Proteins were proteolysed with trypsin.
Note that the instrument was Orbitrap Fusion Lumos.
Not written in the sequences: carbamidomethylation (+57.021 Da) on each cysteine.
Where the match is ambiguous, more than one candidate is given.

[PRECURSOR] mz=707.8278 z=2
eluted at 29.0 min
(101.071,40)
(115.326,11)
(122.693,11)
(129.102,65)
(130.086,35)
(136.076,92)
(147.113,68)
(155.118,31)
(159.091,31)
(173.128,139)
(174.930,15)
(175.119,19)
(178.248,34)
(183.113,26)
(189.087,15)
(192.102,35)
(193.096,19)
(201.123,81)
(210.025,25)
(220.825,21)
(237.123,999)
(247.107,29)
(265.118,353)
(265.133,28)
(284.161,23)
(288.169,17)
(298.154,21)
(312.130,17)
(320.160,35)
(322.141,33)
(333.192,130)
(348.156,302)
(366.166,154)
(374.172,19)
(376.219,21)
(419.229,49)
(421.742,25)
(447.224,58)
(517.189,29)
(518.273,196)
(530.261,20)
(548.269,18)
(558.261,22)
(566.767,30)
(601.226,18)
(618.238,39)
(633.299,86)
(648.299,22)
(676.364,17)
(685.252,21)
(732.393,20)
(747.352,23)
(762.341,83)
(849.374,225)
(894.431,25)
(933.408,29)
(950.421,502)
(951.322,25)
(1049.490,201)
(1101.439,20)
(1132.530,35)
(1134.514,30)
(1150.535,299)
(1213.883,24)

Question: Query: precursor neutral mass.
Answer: 1413.641 Da, found by subtracting 1.00728 from the m/z and multiplying the difference by 2.

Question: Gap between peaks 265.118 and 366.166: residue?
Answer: The residue matching the gap of 101.048 is threonine (T), residue mass 101.048.

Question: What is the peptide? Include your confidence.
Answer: TYTVTSEDGQWK
Estimated confidence: confident

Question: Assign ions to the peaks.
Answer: 147.113: y1, 333.192: y2, 518.273: y4, 633.299: y5, 762.341: y6, 849.374: y7, 950.421: y8, 1049.490: y9, 1150.535: y10, 265.118: b2, 366.166: b3, 129.102: y1-H2O, 130.086: y1-NH3, 1132.530: y10-H2O, 566.767: y10-H2O(2+), 648.299: y11-H2O(2+), 247.107: b2-H2O, 348.156: b3-H2O, 447.224: b4-H2O, 548.269: b5-H2O, 237.123: a2, 173.128: internal-TV-CO, 183.113: internal-TV-H2O, 189.087: internal-TS, 201.123: internal-TV, 101.071: imm. Q, 136.076: imm. Y, 159.091: imm. W

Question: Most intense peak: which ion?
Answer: The ion at m/z 237.123 is a2, corresponding to the first 2 residues (TY), charge 1+, minus CO.

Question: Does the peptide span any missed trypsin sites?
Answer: It has none.